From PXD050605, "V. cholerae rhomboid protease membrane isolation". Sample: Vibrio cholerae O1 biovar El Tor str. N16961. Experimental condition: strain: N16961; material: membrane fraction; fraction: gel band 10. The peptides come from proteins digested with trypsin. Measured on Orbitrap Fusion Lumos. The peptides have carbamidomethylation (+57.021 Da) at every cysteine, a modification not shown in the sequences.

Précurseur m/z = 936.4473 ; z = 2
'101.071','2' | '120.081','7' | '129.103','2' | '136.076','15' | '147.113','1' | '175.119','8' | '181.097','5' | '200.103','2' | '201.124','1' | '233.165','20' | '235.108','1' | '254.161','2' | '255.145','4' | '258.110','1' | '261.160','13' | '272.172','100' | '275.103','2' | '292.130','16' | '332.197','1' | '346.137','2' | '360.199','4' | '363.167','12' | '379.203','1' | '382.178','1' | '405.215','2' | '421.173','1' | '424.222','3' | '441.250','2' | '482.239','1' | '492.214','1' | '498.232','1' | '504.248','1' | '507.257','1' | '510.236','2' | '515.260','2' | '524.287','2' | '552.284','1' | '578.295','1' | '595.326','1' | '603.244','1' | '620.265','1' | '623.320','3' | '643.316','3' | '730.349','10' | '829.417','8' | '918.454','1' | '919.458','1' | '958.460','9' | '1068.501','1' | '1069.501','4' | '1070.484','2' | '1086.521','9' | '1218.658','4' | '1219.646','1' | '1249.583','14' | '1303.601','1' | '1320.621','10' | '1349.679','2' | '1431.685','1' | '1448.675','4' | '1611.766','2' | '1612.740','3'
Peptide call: FIYQAYQEVSQQDPR
Assignment confidence: firm, 99%
Also possible: none
Molecular formula: C84H122N22O27
Precursor mass error: -2.6 ppm
Share of listed intensity explained: 85%
Bond coverage: 12 of 14
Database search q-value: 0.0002
Source protein: phosphoenolpyruvate--protein phosphotransferase (VC_0672, Q9KU52)
Precursor neutral mass: 1870.880 Da
Interpreted peaks:
immonium Q	101.071
immonium F	120.081
immonium Y	136.076
y1	175.119
int. QA	200.103
a2	233.165
int. AY	235.108
y2-H2O	254.161
y2-NH3	255.145
int. QE	258.110
b2	261.160
y2	272.172
int. YQ	292.130
int. YQA	363.167
int. IYQ	405.215
int. YQE	421.173
b3	424.222
y4-NH3	498.232
y4	515.260
a4	524.287
b4	552.284
a5	595.326
b5	623.320
y5	643.316
y6	730.349
y7	829.417
y8	958.460
y9-H2O	1068.501
y9-NH3	1069.501
y9	1086.521
y10	1249.583
y11-NH3	1303.601
y11	1320.621
y12	1448.675